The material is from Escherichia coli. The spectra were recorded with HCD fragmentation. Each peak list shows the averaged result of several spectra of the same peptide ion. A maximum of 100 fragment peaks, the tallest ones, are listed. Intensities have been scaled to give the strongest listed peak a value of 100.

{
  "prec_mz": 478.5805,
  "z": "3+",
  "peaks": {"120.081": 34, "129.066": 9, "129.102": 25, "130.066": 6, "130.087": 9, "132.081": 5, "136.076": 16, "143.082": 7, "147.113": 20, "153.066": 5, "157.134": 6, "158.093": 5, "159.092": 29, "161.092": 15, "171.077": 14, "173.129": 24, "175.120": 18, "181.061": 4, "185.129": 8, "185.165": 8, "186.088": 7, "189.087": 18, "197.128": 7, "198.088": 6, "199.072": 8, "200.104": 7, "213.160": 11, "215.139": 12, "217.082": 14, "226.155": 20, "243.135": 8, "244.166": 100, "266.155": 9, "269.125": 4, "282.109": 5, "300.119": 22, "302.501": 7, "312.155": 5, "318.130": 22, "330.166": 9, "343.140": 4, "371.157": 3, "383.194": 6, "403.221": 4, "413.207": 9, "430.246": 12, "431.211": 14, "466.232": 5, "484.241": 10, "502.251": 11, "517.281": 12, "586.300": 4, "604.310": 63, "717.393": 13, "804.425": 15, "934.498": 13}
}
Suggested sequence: TSELAQSLSSWPK
ID confidence: 99%
Mods: none | Monoisotopic mass: 1432.7198 Da | Taxon: Escherichia coli | Order not fixed by the main ion series: T1-S2
Annotated peaks: 147.113 y1+, 244.166 y2+, 430.246 y3+, 517.281 y4+, 604.310 y5+, 717.393 y6+, 804.425 y7+, 189.087 b2+, 318.130 b3+, 431.211 b4+, 502.251 b5+, 129.102 y1-H2O+, 130.087 y1-NH3+, 226.155 y2-H2O+, 586.300 y5-H2O+, 171.077 b2-H2O+, 300.119 b3-H2O+, 413.207 b4-H2O+, 484.241 b5-H2O+, 161.092 a2+, 403.221 a4+, 157.134 int(LA-CO), 185.129 int(LA), 199.072 int(SE-H2O), 200.104 int(AQ), 215.139 int(EL-CO), 217.082 int(SE), 243.135 int(EL), 312.155 int(SEL-H2O), 330.166 int(SEL), 159.092 Imm-W